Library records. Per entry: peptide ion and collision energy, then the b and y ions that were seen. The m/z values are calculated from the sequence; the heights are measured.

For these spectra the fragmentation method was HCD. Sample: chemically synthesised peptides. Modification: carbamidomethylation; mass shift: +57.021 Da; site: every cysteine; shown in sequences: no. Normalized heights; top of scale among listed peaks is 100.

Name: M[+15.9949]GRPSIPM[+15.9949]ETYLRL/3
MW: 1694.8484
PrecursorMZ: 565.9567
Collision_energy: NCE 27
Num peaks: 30
132.102 1 y1
273.129 2 b5^2+
282.679 1 y4^2+
288.203 2 y2
329.671 2 b6^2+
333.203 1 y5^2+
361.165 2 b3
378.197 5 b7^2+
397.724 1 y6^2+
401.287 4 y3
451.715 3 b8^2+
471.242 1 y7^2+
516.236 2 b9^2+
519.768 100 y8^2+
545.250 6 b5
564.350 9 y4
566.760 1 b10^2+
576.310 1 y9^2+
658.334 60 b6
665.398 10 y5
668.352 1 y11^2+
746.403 1 y12^2+
774.914 1 y13^2+
782.884 1 b13^2+
794.441 12 y6
902.422 1 b8
941.476 5 y7
1031.465 1 b9
1038.529 6 y8
1132.513 1 b10

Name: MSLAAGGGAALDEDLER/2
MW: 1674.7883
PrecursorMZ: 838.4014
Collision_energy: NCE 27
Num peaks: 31
175.119 6 y1
219.080 9 b2
304.162 3 y2
332.164 21 b3
403.201 17 b4
417.246 6 y3
474.238 9 b5
531.260 4 b6
532.273 5 y4
588.281 3 b7
601.786 3 y12^2+
637.305 6 y13^2+
645.302 4 b8
661.315 10 y5
672.823 7 y14^2+
716.340 5 b9
729.365 9 y15^2+
772.881 3 y16^2+
776.342 20 y6
787.377 4 b10
889.426 24 y7
900.461 1 b11
960.463 32 y8
1015.488 1 b12
1031.500 11 y9
1088.522 22 y10
1145.543 34 y11
1202.565 100 y12
1273.602 59 y13
1344.639 23 y14
1457.723 1 y15

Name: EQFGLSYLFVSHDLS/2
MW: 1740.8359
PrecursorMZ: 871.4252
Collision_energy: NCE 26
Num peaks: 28
106.050 1 y1
110.071 1 imm. H
219.134 4 y2
258.108 94 b2
334.161 1 y3
405.177 16 b3
462.198 13 b4
471.220 29 y4
558.252 80 y5
575.282 22 b5
657.320 44 y6
662.314 8 b6
669.340 1 y12^2+
742.875 13 y13^2+
762.362 8 b13^2+
804.389 69 y7
806.904 1 y14^2+
818.904 8 b14^2+
825.378 6 b7
917.473 46 y8
938.462 9 b8
1080.536 45 y9
1085.530 6 b9
1167.568 100 y10
1184.599 3 b10
1280.652 15 y11
1337.674 43 y12
1484.742 45 y13

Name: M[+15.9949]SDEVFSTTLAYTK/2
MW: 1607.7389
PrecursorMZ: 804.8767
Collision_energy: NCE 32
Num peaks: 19
147.113 11 y1
235.075 49 b2
248.160 20 y2
350.102 33 b3
411.224 37 y3
479.144 54 b4
482.261 32 y4
578.213 13 b5
595.345 14 y5
696.393 15 y6
725.281 2 b6
797.440 17 y7
812.313 1 b7
884.472 52 y8
1031.541 100 y9
1130.609 29 y10
1259.652 14 y11
1374.679 14 y12
1461.711 8 y13

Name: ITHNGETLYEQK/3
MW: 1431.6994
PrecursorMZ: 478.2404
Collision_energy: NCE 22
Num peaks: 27
147.113 2 y1
215.139 6 b2
262.135 1 b5^2+
275.171 9 y2
284.142 15 y4^2+
326.656 11 b6^2+
340.684 10 y5^2+
352.198 2 b3
377.180 12 b7^2+
391.208 6 y6^2+
404.214 11 y3
433.722 5 b8^2+
466.241 6 b4
515.254 1 b9^2+
523.262 2 b5
567.277 100 y4
579.775 1 b10^2+
609.791 3 y10^2+
643.804 1 b11^2+
652.305 19 b6
660.315 18 y11^2+
680.361 25 y5
753.353 36 b7
781.409 15 y6
866.437 10 b8
1029.500 1 b9
1081.516 1 y9

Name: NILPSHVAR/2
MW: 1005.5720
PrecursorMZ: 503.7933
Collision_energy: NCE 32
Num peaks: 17
175.119 4 y1
228.134 43 b2
241.645 2 y4^2+
246.156 1 y2
285.161 2 y5^2+
333.688 20 y6^2+
341.218 9 b3
345.224 2 y3
381.219 1 b7^2+
390.230 14 y7^2+
446.772 1 y8^2+
482.283 3 y4
569.315 6 y5
662.362 1 b6
666.368 100 y6
779.452 29 y7
892.536 1 y8

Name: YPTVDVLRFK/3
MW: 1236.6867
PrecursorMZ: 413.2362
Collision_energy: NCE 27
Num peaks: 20
147.113 3 y1
261.123 6 b2
282.187 1 y4^2+
294.181 3 y2
331.721 14 y5^2+
362.171 1 b3
389.235 7 y6^2+
438.769 15 y7^2+
450.282 9 y3
461.239 1 b4
472.764 1 b8^2+
489.293 40 y8^2+
537.819 100 y9^2+
563.366 18 y4
576.266 4 b5
662.435 13 y5
675.335 1 b6
777.462 41 y6
876.530 20 y7
977.578 12 y8